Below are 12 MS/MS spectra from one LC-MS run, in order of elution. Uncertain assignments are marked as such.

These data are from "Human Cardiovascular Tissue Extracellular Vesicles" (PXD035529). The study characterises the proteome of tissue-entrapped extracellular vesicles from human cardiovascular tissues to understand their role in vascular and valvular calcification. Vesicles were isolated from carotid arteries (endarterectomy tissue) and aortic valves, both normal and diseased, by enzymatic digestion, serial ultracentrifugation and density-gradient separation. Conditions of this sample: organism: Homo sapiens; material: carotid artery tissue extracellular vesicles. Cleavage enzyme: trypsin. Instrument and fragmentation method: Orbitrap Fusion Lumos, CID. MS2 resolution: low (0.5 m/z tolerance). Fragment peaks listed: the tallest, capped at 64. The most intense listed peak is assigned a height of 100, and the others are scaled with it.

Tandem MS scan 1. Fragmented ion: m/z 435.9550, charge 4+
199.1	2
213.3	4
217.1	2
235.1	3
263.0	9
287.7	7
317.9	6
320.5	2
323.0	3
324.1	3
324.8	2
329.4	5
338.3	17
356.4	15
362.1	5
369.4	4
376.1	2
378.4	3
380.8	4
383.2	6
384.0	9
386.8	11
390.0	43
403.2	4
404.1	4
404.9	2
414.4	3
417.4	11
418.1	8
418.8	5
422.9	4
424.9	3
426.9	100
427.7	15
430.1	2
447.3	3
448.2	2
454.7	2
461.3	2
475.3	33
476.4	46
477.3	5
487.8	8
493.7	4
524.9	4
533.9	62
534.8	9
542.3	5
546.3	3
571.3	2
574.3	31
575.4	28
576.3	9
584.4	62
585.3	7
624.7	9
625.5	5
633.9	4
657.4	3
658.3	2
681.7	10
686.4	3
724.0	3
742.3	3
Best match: VM(+31.99)VIVTDGESHDNHR
Est. probability: 85%
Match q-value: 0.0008
Protein: Integrin alpha-1 (ITGA1, P56199)
Residues: 275-289
Ion assignments: 235.1 a2, 263.0 b2, 338.3 b6²⁺, 356.4 y9³⁺, 362.1 b3, 386.8 b7-H2O²⁺, 390.0 y10³⁺, 475.3 b4, 476.4 y8²⁺, 533.9 y9²⁺, 574.3 b5, 584.4 y10²⁺, 624.7 y11-H2O²⁺

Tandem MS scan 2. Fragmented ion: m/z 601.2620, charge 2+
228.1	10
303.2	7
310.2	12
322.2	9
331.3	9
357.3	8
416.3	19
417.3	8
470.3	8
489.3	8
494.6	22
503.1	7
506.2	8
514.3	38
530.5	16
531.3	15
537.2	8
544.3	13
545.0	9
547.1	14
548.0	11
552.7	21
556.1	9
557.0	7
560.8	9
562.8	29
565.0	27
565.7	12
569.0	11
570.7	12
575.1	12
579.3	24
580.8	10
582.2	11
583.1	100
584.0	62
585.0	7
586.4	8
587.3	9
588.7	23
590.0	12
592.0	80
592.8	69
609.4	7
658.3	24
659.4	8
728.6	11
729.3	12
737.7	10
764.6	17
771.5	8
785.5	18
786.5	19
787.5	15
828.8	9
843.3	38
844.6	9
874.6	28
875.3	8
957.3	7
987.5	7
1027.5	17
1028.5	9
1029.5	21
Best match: SSALDM(+31.99)ENFR
Est. probability: 85%
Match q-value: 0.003
Protein: Inter-alpha-trypsin inhibitor heavy chain H2 (ITIH2, P19823)
Residues: 157-166
Ion assignments: 228.1 b3-H2O, 322.2 y2, 331.3 a4, 514.3 y8²⁺, 592.0 p-H2O²⁺, 609.4 a6, 843.3 y6, 1027.5 y8 or b9

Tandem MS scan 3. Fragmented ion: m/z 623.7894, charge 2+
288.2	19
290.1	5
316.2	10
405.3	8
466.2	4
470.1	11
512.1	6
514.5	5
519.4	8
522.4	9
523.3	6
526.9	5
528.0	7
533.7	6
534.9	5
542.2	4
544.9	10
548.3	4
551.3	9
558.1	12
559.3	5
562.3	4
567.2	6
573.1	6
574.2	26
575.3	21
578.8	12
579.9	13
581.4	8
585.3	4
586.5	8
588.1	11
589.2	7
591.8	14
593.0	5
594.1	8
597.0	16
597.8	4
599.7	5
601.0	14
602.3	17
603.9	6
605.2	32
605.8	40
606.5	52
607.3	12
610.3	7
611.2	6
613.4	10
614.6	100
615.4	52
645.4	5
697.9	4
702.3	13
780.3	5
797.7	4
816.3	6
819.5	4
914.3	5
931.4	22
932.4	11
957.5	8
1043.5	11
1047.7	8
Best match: W(+15.99)IDNPTVDDR
Est. probability: 70%
Ion assignments: 288.2 a2, 290.1 y2, 316.2 b2, 405.3 y3, 466.2 y8²⁺, 605.2 y5, 614.6 p-H2O²⁺, 702.3 y6, 816.3 y7, 914.3 y8-NH3, 931.4 y8, 932.4 y8 13C, 957.5 b8

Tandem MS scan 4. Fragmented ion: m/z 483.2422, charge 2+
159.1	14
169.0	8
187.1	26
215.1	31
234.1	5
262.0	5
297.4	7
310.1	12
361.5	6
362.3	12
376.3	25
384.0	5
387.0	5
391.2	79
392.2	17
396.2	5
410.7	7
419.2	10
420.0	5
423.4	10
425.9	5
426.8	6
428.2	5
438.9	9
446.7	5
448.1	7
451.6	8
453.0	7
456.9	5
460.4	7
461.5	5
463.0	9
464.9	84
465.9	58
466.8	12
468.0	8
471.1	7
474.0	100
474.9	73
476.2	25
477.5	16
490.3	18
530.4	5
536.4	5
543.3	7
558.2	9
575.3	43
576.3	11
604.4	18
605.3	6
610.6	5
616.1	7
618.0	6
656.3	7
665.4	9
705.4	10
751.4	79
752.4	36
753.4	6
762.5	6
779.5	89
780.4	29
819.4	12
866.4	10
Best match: VDFNVPM(+15.99)K
Est. probability: 70%
Ion assignments: 187.1 a2, 215.1 b2, 362.3 b3, 376.3 y6²⁺, 391.2 y3, 392.2 y3 13C, 474.0 p-H2O²⁺, 476.2 b4, 490.3 y4, 558.2 b5-NH3, 575.3 b5, 576.3 b5 13C, 604.4 y5, 605.3 y5 13C, 751.4 y6, 752.4 y6 13C, 819.4 b7, 866.4 y7

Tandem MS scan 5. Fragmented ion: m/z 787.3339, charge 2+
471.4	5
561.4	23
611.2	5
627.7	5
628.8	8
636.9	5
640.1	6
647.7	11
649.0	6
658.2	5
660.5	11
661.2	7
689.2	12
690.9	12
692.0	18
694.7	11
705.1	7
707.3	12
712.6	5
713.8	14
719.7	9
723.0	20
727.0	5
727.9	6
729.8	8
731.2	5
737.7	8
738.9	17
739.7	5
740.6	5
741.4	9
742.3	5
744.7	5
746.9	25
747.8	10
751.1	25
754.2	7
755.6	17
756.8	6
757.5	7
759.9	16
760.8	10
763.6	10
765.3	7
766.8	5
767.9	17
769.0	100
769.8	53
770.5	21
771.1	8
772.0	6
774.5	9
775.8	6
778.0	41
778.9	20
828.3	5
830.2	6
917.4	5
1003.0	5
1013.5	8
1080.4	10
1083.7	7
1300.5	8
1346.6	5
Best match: WSGYM(+31.99)EGAVEAGER
Est. probability: 90%
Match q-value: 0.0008
Ion assignments: 561.4 y5, 660.5 y6, 770.5 y8-H2O, 778.0 p-H2O²⁺, 917.4 y9, 1013.5 b9, 1080.4 y10, 1300.5 y12

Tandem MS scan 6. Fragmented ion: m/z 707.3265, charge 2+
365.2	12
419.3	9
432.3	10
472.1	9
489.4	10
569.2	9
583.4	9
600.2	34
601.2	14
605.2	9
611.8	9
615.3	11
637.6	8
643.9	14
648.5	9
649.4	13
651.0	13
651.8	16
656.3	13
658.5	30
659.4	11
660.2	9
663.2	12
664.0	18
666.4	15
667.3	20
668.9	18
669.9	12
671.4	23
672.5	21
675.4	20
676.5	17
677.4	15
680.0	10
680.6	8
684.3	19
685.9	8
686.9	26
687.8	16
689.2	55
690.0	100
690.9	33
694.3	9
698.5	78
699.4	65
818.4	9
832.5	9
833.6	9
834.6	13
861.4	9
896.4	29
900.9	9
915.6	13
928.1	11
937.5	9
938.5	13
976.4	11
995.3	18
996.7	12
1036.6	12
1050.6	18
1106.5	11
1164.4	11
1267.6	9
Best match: VDGM(+15.99)VGM(+31.99)LMDGLK
Est. probability: 85%
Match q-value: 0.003
Protein: Ectonucleotide pyrophosphatase/phosphodiesterase family member 1 (ENPP1, P22413)
Residues: 396-408
Ion assignments: 419.3 b4, 432.3 y4, 600.2 y11²⁺, 698.5 p-H2O²⁺, 896.4 y8, 995.3 y9, 1267.6 b12

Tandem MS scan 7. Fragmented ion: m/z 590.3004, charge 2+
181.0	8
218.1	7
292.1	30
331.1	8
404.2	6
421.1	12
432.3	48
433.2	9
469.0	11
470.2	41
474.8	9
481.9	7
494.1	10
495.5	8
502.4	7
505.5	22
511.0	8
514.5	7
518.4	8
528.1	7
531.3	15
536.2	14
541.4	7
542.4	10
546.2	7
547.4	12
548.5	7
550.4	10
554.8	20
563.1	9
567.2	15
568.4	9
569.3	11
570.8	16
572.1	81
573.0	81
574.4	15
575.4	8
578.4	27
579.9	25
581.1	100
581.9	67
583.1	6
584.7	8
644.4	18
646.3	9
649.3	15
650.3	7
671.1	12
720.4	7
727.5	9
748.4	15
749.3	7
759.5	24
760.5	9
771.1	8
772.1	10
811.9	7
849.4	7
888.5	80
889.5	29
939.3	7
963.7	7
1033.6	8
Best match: M(+31.99)QEDLVTLAK
Est. probability: 90%
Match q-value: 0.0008
Protein: Voltage-dependent calcium channel subunit alpha-2/delta-1 (CACNA2D1, P54289)
Residues: 40-49
Ion assignments: 218.1 y2, 292.1 b2, 331.1 y3, 404.2 b3-NH3, 421.1 b3, 432.3 y4, 433.2 y4 13C, 514.5 y5-NH3, 531.3 y5, 536.2 b4, 581.1 p-H2O²⁺, 644.4 y6, 649.3 b5, 650.3 b5 13C, 748.4 b6, 749.3 b6 13C, 759.5 y7, 760.5 y7 13C, 849.4 b7, 888.5 y8, 889.5 y8 13C, 1033.6 b9

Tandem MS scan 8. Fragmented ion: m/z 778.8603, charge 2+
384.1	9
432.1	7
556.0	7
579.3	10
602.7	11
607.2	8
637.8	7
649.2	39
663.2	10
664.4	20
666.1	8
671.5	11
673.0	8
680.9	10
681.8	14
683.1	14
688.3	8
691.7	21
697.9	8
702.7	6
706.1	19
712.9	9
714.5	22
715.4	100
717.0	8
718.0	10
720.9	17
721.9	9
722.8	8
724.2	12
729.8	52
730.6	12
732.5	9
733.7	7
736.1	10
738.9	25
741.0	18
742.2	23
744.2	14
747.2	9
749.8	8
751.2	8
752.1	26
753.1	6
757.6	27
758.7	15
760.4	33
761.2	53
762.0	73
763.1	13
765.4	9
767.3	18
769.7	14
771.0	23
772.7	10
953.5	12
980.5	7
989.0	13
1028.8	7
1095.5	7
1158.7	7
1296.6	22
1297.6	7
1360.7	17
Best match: VPDSTYEM(+31.99)IGGLDK
Est. probability: 30%
Ion assignments: 432.1 y4, 663.2 b6, 680.9 y12²⁺, 765.4 y7, 769.7 p-H2O²⁺, 1158.7 y10, 1360.7 y12

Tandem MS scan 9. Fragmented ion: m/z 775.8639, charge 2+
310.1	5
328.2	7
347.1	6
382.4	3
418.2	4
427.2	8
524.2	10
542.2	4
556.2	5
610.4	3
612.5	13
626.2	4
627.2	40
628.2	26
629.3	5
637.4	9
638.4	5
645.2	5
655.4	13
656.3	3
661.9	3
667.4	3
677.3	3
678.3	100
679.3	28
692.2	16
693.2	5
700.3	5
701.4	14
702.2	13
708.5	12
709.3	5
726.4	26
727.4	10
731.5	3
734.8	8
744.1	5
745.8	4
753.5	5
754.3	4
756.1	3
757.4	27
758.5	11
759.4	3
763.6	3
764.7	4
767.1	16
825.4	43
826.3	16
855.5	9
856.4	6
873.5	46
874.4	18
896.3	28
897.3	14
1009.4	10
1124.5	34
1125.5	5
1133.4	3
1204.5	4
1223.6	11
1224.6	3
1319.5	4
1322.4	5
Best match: EVVVDLAM(+15.99)PM(+31.99)ADGR
Est. probability: 90%
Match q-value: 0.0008
Protein: Prostacyclin synthase (PTGIS, Q16647)
Residues: 360-373
Ion assignments: 310.1 b3-H2O, 328.2 b3, 347.1 y3, 418.2 y4, 427.2 b4, 524.2 b5-H2O, 542.2 b5, 612.5 y11²⁺, 637.4 b6-H2O, 655.4 b6, 656.3 b6 13C, 661.9 y12²⁺, 678.3 y6, 679.3 y6 13C, 708.5 b7-H2O, 709.3 b7-H2O 13C, 726.4 b7, 727.4 b7 13C, 767.1 p-H2O²⁺, 825.4 y7, 826.3 y7 13C, 855.5 b8-H2O, 856.4 b8-H2O 13C, 873.5 b8, 874.4 b8 13C, 896.3 y8, 897.3 y8 13C, 1009.4 y9, 1124.5 y10, 1125.5 y10 13C, 1204.5 b11, 1223.6 y11, 1224.6 y11 13C, 1319.5 b12

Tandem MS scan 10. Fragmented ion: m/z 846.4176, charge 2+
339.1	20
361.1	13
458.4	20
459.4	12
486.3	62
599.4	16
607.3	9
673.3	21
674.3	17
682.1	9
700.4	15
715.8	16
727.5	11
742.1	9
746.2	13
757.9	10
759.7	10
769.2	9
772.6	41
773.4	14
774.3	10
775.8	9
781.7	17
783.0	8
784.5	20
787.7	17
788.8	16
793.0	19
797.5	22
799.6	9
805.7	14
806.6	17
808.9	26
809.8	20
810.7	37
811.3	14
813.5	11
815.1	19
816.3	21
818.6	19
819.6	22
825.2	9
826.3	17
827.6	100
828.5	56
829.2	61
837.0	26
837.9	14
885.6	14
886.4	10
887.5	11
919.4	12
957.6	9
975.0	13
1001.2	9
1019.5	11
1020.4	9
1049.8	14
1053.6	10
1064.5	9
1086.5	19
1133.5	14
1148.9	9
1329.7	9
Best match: GFGTDEQAIVDVVAN(+0.98)R
Est. probability: 55%
Ion assignments: 361.1 y3, 607.3 b6, 919.4 b9, 957.6 y9, 1133.5 b11, 1329.7 y12

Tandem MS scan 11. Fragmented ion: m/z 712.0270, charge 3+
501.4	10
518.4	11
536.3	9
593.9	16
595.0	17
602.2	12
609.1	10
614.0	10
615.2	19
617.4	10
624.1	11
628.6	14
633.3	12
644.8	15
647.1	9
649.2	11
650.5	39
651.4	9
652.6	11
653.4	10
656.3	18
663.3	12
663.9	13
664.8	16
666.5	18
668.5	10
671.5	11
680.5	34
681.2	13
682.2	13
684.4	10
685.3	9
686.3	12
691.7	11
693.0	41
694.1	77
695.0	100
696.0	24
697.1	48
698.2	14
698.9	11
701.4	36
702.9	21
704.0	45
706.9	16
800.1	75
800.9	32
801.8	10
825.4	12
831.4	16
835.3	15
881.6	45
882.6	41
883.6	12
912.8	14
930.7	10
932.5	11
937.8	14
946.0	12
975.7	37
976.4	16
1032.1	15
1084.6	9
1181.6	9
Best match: ADGEYWLGLQNM(+15.99)H(+15.99)LLTLK
Est. probability: 35%
Ion assignments: 536.3 b5, 650.5 y11²⁺, 706.9 y12²⁺, 800.1 y13²⁺, 835.3 b7, 881.6 y14²⁺, 946.0 y15²⁺, 1032.1 y17²⁺

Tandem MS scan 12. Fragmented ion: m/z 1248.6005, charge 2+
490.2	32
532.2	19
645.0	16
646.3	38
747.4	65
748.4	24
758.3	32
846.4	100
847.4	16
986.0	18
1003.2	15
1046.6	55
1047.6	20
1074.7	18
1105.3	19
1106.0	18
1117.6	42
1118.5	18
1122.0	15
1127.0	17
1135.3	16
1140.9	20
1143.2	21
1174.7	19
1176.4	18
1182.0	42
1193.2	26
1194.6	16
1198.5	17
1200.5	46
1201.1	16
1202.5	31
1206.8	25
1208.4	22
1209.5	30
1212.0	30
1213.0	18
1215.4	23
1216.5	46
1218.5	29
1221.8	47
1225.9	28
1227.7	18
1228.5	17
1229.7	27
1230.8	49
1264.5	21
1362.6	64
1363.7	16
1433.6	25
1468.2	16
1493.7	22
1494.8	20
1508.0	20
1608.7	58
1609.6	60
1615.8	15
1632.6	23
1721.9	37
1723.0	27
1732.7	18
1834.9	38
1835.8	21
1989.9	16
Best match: QAADM(+31.99)ILLDDNFASIVTGVEEGR
Est. probability: 80%
Ion assignments: 490.2 y4, 532.2 b5-NH3, 646.3 y6, 747.4 y7, 748.4 y7 13C, 758.3 b7-NH3, 846.4 y8, 847.4 y8 13C, 1046.6 y10, 1047.6 y10 13C, 1117.6 y11, 1118.5 b10, 1264.5 y12, 1362.6 b12-NH3, 1363.7 b12-NH3 13C, 1433.6 b13-NH3, 1493.7 y14, 1494.8 y14 13C, 1608.7 y15, 1609.6 y15 13C, 1721.9 y16, 1723.0 y16 13C, 1732.7 b16-NH3, 1834.9 y17, 1835.8 y17 13C, 1989.9 b19-NH3